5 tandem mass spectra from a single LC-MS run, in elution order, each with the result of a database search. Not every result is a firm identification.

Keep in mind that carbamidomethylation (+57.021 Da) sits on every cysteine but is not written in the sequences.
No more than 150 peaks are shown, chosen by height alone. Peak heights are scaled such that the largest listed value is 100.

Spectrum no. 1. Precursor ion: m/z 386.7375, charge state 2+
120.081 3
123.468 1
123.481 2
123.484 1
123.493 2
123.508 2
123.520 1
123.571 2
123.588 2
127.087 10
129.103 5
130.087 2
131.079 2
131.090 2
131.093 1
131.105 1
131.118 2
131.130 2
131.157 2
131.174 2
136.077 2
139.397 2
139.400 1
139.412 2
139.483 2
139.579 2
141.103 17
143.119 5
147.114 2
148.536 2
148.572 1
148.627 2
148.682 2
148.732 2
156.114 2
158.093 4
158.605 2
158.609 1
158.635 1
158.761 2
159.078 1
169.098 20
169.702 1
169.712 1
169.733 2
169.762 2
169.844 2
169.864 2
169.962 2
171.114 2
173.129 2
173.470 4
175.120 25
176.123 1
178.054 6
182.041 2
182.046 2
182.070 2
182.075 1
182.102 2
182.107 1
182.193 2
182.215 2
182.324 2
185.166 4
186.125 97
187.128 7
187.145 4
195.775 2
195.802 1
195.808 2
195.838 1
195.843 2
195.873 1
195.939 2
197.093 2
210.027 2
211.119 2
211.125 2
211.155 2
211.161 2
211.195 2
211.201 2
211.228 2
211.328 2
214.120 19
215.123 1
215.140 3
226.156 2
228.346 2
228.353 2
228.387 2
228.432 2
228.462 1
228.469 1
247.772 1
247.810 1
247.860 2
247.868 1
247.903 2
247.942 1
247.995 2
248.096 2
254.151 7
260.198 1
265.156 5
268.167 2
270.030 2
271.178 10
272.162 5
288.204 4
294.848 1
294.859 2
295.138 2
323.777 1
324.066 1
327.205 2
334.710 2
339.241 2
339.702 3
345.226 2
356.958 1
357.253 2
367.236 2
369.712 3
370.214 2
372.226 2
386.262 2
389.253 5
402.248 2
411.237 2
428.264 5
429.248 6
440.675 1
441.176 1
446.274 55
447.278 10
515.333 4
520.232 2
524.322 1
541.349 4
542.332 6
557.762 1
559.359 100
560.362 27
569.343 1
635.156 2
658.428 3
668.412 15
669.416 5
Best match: NVIGTIR (prob. 0.99)
PTMs: none; Precursor error: +0.2 ppm; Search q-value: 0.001
Peaks accounted for:
internal IG-CO 143.119
y1-NH3 158.093
internal GT 159.078
internal IG 171.114
y1 175.120
y1 iso1 176.123
a2 186.125
a2 iso1 187.128
internal TI-CO 187.145
b2-NH3 197.093
b2 214.120
b2 iso1 215.123
internal TI 215.140
internal IGT-H2O 254.151
y2-NH3 271.178
internal IGT 272.162
y2 288.204
b3 327.205
y3-NH3 372.226
y3 389.253
y4-H2O 428.264
y4-NH3 429.248
y4 446.274
y4 iso1 447.278
y5-H2O 541.349
y5-NH3 542.332
y5 559.359
y5 iso1 560.362
y6 658.428

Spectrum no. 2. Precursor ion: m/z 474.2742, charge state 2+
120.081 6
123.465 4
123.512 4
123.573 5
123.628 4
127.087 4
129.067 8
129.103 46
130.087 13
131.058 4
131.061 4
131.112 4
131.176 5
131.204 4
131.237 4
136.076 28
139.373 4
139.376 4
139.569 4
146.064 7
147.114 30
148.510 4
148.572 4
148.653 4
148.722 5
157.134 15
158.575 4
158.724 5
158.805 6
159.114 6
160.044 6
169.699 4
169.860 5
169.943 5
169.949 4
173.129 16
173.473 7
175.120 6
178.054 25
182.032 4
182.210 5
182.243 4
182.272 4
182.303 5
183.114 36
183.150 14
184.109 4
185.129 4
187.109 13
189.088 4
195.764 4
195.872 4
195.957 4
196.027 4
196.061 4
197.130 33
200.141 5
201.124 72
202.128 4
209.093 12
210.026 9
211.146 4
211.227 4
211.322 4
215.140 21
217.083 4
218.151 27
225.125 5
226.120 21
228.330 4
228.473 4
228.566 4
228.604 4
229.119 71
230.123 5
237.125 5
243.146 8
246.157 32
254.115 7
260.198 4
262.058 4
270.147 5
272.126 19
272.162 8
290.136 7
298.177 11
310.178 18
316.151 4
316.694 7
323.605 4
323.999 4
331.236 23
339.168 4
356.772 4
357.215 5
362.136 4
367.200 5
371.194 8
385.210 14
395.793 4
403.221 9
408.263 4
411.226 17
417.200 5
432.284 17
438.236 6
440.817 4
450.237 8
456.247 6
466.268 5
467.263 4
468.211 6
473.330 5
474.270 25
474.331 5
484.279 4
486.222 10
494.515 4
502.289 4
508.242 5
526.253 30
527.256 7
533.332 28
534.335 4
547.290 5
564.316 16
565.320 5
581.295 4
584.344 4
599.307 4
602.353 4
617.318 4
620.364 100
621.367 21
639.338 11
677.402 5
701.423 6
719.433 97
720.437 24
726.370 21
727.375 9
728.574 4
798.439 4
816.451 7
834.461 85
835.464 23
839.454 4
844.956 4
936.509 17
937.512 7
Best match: LDVSTTLAK (prob. 0.99)
PTMs: none; Precursor error: +0.4 ppm; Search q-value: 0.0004
Peaks accounted for:
y1-H2O 129.103
y1-NH3 130.087
y1 147.114
internal LA-CO 157.134
internal VS-CO 159.114
internal LA 185.129
internal VS 187.109
internal ST 189.088
internal TL-H2O 197.130
y2-H2O 200.141
a2 201.124
a2 iso1 202.128
internal TL 215.140
y2 218.151
b2 229.119
b2 iso1 230.123
internal STT-H2O 272.126
internal STT 290.136
b3-H2O 310.178
y3 331.236
internal STTL 403.221
y4 432.284
y5 533.332
y5 iso1 534.335
b6-H2O 599.307
y6-H2O 602.353
b6 617.318
y6 620.364
y6 iso1 621.367
y7-H2O 701.423
y7 719.433
y7 iso1 720.437
y8-H2O 816.451
y8 834.461
y8 iso1 835.464

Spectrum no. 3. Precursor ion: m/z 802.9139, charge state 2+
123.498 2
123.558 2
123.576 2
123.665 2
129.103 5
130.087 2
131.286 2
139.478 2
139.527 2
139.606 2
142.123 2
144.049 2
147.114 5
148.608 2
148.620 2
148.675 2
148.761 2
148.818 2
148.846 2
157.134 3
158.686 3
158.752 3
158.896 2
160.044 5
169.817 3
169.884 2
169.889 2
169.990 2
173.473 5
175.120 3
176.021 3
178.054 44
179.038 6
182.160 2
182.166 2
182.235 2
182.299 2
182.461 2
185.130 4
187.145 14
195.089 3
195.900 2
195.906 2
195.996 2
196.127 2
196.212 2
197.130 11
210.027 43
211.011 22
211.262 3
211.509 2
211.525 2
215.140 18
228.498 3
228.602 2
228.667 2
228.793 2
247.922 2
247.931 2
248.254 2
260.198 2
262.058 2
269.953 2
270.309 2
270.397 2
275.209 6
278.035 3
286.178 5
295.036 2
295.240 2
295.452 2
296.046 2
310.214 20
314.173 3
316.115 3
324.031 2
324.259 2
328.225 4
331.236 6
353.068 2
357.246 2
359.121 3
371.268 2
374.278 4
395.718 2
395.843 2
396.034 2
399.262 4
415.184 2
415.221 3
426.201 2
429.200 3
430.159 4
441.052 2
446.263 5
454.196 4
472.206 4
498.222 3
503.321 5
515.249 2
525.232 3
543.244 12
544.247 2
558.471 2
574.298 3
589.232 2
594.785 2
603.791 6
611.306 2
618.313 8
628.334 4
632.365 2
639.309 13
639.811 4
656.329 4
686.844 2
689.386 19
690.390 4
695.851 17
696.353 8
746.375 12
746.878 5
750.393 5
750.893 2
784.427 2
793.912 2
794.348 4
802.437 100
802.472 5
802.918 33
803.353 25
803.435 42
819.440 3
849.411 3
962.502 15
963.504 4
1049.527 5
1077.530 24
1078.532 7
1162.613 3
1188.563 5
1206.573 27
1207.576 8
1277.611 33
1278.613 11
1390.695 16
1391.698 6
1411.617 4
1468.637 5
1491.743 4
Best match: ITLAEDCIGEEVKK (prob. 0.99)
PTMs: only the fixed ones; Precursor error: +0.3 ppm; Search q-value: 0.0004
Peaks accounted for:
y1-H2O 129.103
y1-NH3 130.087
y1 147.114
internal LA-CO 157.134
internal LA 185.130
a2 187.145
b2-H2O 197.130
b2 215.140
y2 275.209
internal TLA 286.178
b3-H2O 310.214
internal LAE 314.173
internal AED 316.115
b3 328.225
a4 371.268
y3 374.278
b4 399.262
internal GEEV 415.184
internal TLAE 415.221
internal LAED 429.200
y4 503.321
y10-H2O^2 594.785
y10^2 603.791
y5 632.365
y11^2 639.309
y11^2 iso1 639.811
y12-H2O^2 686.844
y6 689.386
y6 iso1 690.390
y12^2 695.851
y12^2 iso1 696.353
y13^2 746.375
y13^2 iso1 746.878
prec-H2O^2 793.912
prec^2 802.918
y8 962.502
y8 iso1 963.504
y9 1077.530
y9 iso1 1078.532
y10-H2O 1188.563
y10 1206.573
y10 iso1 1207.576
y11 1277.611
y11 iso1 1278.613
y12 1390.695
y12 iso1 1391.698
y13 1491.743

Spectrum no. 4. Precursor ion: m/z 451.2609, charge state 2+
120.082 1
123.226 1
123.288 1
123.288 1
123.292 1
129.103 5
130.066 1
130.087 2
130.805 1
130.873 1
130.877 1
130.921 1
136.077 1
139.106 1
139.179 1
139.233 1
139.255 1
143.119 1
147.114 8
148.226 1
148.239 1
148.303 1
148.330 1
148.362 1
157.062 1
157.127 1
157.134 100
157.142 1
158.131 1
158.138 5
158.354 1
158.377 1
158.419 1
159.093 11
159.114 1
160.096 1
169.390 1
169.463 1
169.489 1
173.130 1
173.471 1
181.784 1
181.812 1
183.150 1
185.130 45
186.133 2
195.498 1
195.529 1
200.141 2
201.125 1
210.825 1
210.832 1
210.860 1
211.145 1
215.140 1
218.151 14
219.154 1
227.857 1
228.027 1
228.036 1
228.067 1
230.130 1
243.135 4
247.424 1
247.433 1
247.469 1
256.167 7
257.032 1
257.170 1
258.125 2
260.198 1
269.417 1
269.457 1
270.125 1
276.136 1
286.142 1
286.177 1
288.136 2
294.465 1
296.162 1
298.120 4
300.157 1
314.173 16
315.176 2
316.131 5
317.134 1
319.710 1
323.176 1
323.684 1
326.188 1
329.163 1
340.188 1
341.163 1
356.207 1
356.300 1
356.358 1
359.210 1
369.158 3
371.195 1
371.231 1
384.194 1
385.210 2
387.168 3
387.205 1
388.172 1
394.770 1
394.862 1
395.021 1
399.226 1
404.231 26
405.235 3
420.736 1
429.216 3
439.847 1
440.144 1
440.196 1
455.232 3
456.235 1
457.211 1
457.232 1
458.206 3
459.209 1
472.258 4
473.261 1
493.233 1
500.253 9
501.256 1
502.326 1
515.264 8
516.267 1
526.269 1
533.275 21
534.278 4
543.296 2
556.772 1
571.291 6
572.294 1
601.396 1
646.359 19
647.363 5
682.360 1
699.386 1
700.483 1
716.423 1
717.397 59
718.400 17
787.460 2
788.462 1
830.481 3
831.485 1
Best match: ALAIEWAK (prob. 0.99)
PTMs: none; Precursor error: +0.4 ppm; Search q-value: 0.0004
Peaks accounted for:
y1-H2O 129.103
y1-NH3 130.087
y1 147.114
a2 157.134
a2 iso1 158.138
immonium W 159.093
immonium W iso1 160.096
b2 185.130
b2 iso1 186.133
y2-H2O 200.141
y2-NH3 201.125
internal IE-CO 215.140
y2 218.151
y2 iso1 219.154
internal WA-CO 230.130
internal IE 243.135
b3 256.167
b3 iso1 257.170
internal WA 258.125
internal EW-CO 288.136
internal AIE-H2O 296.162
internal EW-H2O 298.120
internal AIE 314.173
internal AIE iso1 315.176
internal EW 316.131
internal EW iso1 317.134
y5^2 323.684
internal EWA-H2O 369.158
internal EWA 387.168
y3-NH3 387.205
internal EWA iso1 388.172
y3 404.231
y3 iso1 405.235
internal IEW 429.216
internal AIEW 500.253
internal AIEW iso1 501.256
y4-H2O 515.264
y4-H2O iso1 516.267
y4 533.275
y4 iso1 534.278
y5 646.359
y5 iso1 647.363
y6-H2O 699.386
y6 717.397
y6 iso1 718.400
y7 830.481
y7 iso1 831.485

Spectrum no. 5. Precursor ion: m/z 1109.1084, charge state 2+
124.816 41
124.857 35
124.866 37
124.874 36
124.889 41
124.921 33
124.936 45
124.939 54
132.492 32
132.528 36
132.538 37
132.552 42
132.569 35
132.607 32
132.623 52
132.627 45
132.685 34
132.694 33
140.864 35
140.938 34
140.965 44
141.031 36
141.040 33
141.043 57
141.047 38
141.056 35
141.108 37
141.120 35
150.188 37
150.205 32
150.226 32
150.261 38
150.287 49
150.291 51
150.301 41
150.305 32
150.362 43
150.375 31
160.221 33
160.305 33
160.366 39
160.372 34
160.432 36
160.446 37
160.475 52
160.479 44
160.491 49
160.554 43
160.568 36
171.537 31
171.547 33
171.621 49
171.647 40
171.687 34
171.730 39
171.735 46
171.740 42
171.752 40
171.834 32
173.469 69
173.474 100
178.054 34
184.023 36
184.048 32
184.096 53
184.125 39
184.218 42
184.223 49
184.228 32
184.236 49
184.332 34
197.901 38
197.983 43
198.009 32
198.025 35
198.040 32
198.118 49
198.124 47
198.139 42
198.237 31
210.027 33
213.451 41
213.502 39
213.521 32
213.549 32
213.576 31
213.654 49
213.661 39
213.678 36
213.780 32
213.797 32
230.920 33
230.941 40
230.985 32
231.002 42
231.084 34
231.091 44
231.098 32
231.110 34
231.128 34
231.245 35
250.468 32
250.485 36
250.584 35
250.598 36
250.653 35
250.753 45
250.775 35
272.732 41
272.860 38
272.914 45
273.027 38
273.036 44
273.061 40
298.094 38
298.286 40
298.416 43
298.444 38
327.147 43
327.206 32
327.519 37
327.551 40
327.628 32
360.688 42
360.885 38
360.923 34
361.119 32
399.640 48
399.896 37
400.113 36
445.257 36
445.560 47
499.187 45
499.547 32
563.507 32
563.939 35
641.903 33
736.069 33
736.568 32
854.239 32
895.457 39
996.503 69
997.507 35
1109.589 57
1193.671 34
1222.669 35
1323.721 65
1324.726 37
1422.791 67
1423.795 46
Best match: VNGPISQVVTLITGASVETGFK (prob. 0.60)
Peaks accounted for:
y9 895.457
y10 996.503
y10 iso1 997.507
y12 1222.669
y13 1323.721
y13 iso1 1324.726
y14 1422.791
y14 iso1 1423.795

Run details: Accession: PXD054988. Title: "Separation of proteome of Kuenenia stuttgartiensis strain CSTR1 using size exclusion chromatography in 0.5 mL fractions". Material from Candidatus Kuenenia stuttgartensis was analysed. French press lysis, SEC (Superdex 200, 100 mM ammonium bicarbonate), GAPDH internal standard, DTT/IAA, trypsin digestion, C18 desalting, nano-LC-MS/MS on Orbitrap Fusion, 60 min gradient. Digestion was done with trypsin. MS/MS on Orbitrap Fusion, fragmentation by HCD.